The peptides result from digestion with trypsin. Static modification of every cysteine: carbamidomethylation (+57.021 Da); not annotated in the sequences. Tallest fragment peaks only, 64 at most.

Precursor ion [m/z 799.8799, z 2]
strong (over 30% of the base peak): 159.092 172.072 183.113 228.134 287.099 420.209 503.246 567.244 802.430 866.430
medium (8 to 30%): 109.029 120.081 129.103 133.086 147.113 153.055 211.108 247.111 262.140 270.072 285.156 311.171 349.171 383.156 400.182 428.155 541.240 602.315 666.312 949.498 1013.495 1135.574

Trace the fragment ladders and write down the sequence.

The precursor at m/z 799.8799, charge 2+, has a neutral mass of 1597.745 Da.

In the y series, reading runs from the C-terminus and begins at water plus a proton (19.018):
y1 147.113: +128.095 = K
y2 262.140: +115.027 = D
y3 349.171: +87.031 = S
y4 420.209: +71.038 = A
y5 567.244: +147.035 = M(+15.99)
y6 666.312: +99.068 = V
y8 866.430: +200.118 = possibly L/I + S, or T + V (order not shown)
y9 1013.495: +147.065 = F
Interval from the last y ion to the full peptide (MH+): 585.26 = a gap of unknown composition

b-ion ladder, read starting at the N-terminus, from a single proton (1.007):
b2 228.134: +227.127 = possibly A + R, or L/I + N, or Q + V (order not shown)
b3 285.156: +57.022 = G
b4 400.182: +115.026 = D

Across the two ladders, b 400.182 to the complement of y 1013.495: 186.08 = W

From these steps alone: [227.127]GDWF[200.118]VM[+15.9949]ASDK.

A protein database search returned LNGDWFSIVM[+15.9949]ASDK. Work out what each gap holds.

- LN: calculated 227.127, observed 227.127
- SI: calculated 200.116, observed 200.118
Its calculated mass is 1597.745 Da, and the precursor gives 1597.745.

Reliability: 0.99
Fragment assignments: 120.081: imm. F | 129.103: y1-H2O | 147.113: y1 | 159.092: imm. W | 172.072: int NG | 211.108: b2-NH3 | 228.134: b2 | 247.111: int VM[+15.9949] | 262.140: y2 | 285.156: b3 | 287.099: int NGD | 349.171: y3 | 383.156: b4-NH3 | 400.182: b4 | 420.209: y4 | 503.246: y5-CH4SO | 567.244: y5 | 602.315: y6-CH4SO | 666.312: y6 | 802.430: y8-CH4SO | 866.430: y8 | 949.498: y9-CH4SO | 1013.495: y9 | 1135.574: y10-CH4SO